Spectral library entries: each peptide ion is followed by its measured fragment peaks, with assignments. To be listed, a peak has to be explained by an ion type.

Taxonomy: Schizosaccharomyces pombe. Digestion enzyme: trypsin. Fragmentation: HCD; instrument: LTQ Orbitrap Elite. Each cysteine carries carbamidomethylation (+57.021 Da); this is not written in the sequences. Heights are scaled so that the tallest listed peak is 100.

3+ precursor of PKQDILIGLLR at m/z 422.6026
- 143.1178 | 2 (IG-28 internal)
- 171.1131 | 2 (IG internal)
- 175.1191 | 5 (y1)
- 199.1805 | 5 (IL-28 internal)
- 226.1551 | 3 (b2)
- 227.1751 | 3 (IL internal)
- 235.1240 | 6 (b4^2)
- 271.1752 | 2 (y2-17)
- 282.6604 | 2 (b5-18^2)
- 286.1998 | 10 (y5^2)
- 288.2032 | 6 (y2)
- 291.6657 | 13 (b5^2)
- 348.2075 | 8 (b6^2)
- 357.1757 | 2 (QDI internal)
- 401.2860 | 7 (y3)
- 451.2317 | 2 (b4-18)
- 458.3080 | 100 (y4)
- 469.2406 | 11 (b4)
- 485.2719 | 2 (KQDI internal)
- 565.2969 | 2 (b5-17)
- 571.3923 | 60 (y5)
- 582.3239 | 32 (b5)
- 667.4161 | 3 (a6)
- 678.3851 | 2 (b6-17)
- 684.4763 | 10 (y6)
- 695.4080 | 40 (b6)
Probability: 0.99

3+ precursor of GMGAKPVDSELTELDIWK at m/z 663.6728
- 129.1021 | 17 (y1-18)
- 147.1126 | 10 (y1)
- 159.0911 | 5 (imm. W)
- 161.0741 | 26 (a2)
- 189.0694 | 14 (b2)
- 215.1391 | 7 (LT internal)
- 217.0820 | 6 (SE internal)
- 231.0973 | 9 (TE internal)
- 317.1266 | 5 (b4)
- 333.1914 | 24 (y2)
- 445.2232 | 5 (b5)
- 446.2748 | 9 (y3)
- 452.7423 | 8 (y7^2)
- 459.2073 | 5 (TELD internal)
- 477.7205 | 10 (b10-18^2)
- 486.7266 | 9 (b10^2)
- 500.2815 | 5 (y8-18^2)
- 509.2823 | 7 (y8^2)
- 561.3025 | 16 (y4)
- 584.7847 | 8 (b12-18^2)
- 593.7906 | 10 (b12^2)
- 641.3442 | 8 (b7)
- 649.3068 | 5 (b13-18^2)
- 657.6683 | 22 (p-18^3)
- 674.3866 | 35 (y5)
- 756.3723 | 17 (b8)
- 803.4291 | 45 (y6)
- 825.3919 | 9 (b9-18)
- 843.4018 | 17 (b9)
- 891.9683 | 8 (y16-18^2)
- 900.9715 | 15 (y16^2)
- 904.4764 | 100 (y7)
- 954.4363 | 10 (b10-18)
- 972.4437 | 86 (b10)
- 1017.5612 | 24 (y8)
- 1085.5295 | 15 (b11)
Probability: 0.99